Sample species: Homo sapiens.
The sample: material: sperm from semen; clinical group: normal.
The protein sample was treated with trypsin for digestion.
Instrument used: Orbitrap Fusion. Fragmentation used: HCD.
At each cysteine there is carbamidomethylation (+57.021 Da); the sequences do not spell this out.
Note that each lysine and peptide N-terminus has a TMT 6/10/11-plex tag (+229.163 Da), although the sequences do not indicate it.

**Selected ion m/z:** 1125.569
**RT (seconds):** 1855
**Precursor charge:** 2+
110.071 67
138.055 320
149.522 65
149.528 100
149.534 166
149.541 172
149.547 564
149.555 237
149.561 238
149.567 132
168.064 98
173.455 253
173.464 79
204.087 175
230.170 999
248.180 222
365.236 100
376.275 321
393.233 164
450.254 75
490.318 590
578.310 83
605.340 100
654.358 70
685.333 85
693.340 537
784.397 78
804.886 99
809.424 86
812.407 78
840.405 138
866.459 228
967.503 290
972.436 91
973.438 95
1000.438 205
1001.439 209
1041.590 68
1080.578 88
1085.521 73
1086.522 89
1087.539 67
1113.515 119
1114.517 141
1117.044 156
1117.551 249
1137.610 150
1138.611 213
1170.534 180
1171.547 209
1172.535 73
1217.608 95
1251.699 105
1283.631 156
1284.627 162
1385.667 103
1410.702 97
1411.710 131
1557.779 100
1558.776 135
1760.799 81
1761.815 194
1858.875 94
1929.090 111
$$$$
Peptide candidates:
1. YGQDFCLGITGGFDNK - 99%
Mods: only the fixed ones | Calculated mass: 2249.1192 Da | Share of listed intensity explained: 61% | Cleavages seen: 14 of 15 | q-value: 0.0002 | From protein: Cilia- and flagella-associated protein 161 (CFAP161, Q6P656) | Species: Homo sapiens
Peaks accounted for:
whole tag: 230.170
a1: 365.236
y1: 376.275
b1: 393.233
b2: 450.254
y2: 490.318
b3: 578.310
y3: 605.340
b4: 693.340
y5: 809.424
a5: 812.407
b5: 840.405
y6: 866.459
y7: 967.503
a6: 972.436
a6+i: 973.438
b6: 1000.438
b6+i: 1001.439
y8: 1080.578
a7: 1085.521
a7+i: 1086.522
b7: 1113.515
b7+i: 1114.517
p-17^2: 1117.044
p-17^2+i: 1117.551
y9: 1137.610
b8: 1170.534
b8+i: 1171.547
b9: 1283.631
b9+i: 1284.627
y11: 1410.702
y11+i: 1411.710
y12: 1557.779
y12+i: 1558.776
b14: 1760.799